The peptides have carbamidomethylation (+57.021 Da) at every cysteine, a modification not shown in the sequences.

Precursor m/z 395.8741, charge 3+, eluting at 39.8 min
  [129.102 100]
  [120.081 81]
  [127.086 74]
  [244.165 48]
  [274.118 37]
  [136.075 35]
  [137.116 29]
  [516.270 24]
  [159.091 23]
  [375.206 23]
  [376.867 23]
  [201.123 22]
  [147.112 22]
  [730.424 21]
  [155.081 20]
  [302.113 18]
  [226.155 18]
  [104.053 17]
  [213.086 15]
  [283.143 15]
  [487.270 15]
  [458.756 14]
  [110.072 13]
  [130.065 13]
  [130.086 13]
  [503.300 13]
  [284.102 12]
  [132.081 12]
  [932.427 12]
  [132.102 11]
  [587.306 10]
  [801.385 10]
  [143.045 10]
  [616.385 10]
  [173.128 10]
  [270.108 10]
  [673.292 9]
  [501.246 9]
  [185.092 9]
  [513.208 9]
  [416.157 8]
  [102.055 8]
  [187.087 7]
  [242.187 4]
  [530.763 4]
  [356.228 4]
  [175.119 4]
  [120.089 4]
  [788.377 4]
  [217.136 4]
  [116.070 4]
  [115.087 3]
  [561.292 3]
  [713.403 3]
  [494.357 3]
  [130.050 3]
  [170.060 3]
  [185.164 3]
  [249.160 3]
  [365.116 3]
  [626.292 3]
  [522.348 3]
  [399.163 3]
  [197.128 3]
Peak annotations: 129.102 [y1-H2O], 127.086 [a2], 244.165 [y2], 516.270 [y8 2+], 159.091 [W immonium], 375.206 [y3], 376.867 [y9 3+], 147.112 [y1], 730.424 [y6], 155.081 [b2], 226.155 [y2-H2O], 104.053 [M immonium], 487.270 [int. NLKM], 458.756 [y7 2+], 130.086 [y1-NH3], 503.300 [y4], 616.385 [y5], 270.108 [b3], 513.208 [int. PDWN], 416.157 [int. DWN], 356.228 [int. NLK], 713.403 [y6-NH3], 626.292 [int. PDWNL], 399.163 [int. PDW]
Possible identities:
  GPDWNLKMPK	0.99
Modified residues: none
Monoisotopic mass: 1184.6012 Da
Mass error: -0.6 ppm
Explained intensity: 52%
From protein: Neuroblast differentiation-associated protein AHNAK (AHNAK, Q09666)
Taxon: Homo sapiens

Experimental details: The sample material stems from Homo sapiens. The sample: material: cell lysate; method: SILAC, Q Exactive; silac pair: MCF-10A vs MCF-7. Fragmented using HCD.